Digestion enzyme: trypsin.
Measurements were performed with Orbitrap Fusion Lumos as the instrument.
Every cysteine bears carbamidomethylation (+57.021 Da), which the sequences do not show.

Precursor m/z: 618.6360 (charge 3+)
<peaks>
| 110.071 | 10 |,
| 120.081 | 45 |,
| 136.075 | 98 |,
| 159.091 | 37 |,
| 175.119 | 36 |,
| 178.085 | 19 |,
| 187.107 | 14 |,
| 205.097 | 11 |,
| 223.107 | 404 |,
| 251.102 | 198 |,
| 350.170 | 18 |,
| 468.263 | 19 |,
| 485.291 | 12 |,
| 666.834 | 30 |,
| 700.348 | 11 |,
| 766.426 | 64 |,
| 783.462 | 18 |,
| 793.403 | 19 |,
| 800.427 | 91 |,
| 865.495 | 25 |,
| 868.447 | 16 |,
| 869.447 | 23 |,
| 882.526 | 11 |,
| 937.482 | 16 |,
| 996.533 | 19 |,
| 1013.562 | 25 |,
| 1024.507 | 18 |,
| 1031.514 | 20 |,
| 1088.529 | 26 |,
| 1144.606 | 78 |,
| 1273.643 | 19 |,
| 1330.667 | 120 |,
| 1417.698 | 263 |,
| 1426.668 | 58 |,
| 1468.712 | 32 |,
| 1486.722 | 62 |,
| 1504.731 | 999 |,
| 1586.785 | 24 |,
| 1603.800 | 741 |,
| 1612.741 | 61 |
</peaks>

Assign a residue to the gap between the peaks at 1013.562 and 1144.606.
Observed 131.044, residue mass 131.040, matched to methionine (M).

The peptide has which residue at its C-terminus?
That is arginine (R).

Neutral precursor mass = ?
Applying (m/z − 1.00728) × 3 yields 1852.886 Da.

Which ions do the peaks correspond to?
* 136.075 = imm Y
* 175.119 = y1
* 187.107 = int(VS)
* 223.107 = a2
* 251.102 = b2
* 350.170 = b3
* 468.263 = y4-NH3
* 485.291 = y4
* 700.348 = y14-H2O++
* 766.426 = y8-NH3
* 783.462 = y8
* 793.403 = y16-H2O++
* 865.495 = y9-NH3
* 882.526 = y9
* 996.533 = y10-NH3
* 1013.562 = y10
* 1144.606 = y11
* 1273.643 = y12
* 1330.667 = y13
* 1417.698 = y14
* 1486.722 = y15-H2O
* 1504.731 = y15
* 1586.785 = y16-NH3
* 1603.800 = y16

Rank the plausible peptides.
SYVSSGEMMVGGLAPGRR (prob. 99%)

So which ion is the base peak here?
The peak at m/z 1504.731 is y15: the last 15 residues (SSGEMMVGGLAPGRR), charge 1+.

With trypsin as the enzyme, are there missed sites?
Yes: after R17 (1 in all).

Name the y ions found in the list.
y1, y4, y8, y9, y10, y11, y12, y13, y14, y15 and y16.